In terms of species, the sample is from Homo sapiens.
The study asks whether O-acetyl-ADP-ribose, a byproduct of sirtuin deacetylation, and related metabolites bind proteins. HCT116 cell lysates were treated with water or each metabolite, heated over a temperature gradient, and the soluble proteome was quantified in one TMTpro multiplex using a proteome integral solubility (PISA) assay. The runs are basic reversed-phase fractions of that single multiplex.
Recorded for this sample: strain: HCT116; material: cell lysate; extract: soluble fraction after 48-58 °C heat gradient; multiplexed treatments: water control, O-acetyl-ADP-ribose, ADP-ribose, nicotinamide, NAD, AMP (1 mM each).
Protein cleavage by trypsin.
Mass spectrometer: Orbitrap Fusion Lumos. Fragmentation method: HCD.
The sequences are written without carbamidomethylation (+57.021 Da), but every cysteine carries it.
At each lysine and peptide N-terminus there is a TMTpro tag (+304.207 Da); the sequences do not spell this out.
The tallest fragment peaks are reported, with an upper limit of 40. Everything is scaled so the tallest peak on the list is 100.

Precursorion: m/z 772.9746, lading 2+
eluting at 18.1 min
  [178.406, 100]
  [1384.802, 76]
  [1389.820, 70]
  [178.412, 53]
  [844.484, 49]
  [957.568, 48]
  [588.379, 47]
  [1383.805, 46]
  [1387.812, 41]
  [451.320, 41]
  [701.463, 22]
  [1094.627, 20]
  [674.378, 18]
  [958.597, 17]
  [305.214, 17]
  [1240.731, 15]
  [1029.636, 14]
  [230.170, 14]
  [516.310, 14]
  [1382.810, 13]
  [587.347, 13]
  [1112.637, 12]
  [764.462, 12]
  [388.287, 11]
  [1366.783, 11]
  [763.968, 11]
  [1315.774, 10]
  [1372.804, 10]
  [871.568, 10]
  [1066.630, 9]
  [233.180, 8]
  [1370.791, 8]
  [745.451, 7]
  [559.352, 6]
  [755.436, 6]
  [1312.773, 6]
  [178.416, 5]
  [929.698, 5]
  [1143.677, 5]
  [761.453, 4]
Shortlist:
* PNASVALHK [high]
Mods: only the fixed ones
Molecular formula: C57[13C]14H119N15[15N]4O18
Calculated monoisotopic mass: 1543.9332 Da
Mass error: +1.0 ppm
Bond coverage: 7 of 8
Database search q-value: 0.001
Source protein: 26S proteasome regulatory subunit 6B (PSMC4, P43686)
Residues: 126-134
Organism: Homo sapiens
Observed mass: 1543.935 Da
Fragment assignments: intact tag 305.21, y1+ 451.32, b2+ 516.31, a3+ 559.35, b3+ 587.35, y2+ 588.38, b4+ 674.38, y3+ 701.46, b5-H2O+ 755.44, precursor-H2O++ 763.97, precursor-NH3++ 764.46, b6+ 844.48, y5+ 871.57, b7+ 957.57, y6+ 958.60, y7+ 1029.64, a8+ 1066.63, b8+ 1094.63, y8+ 1143.68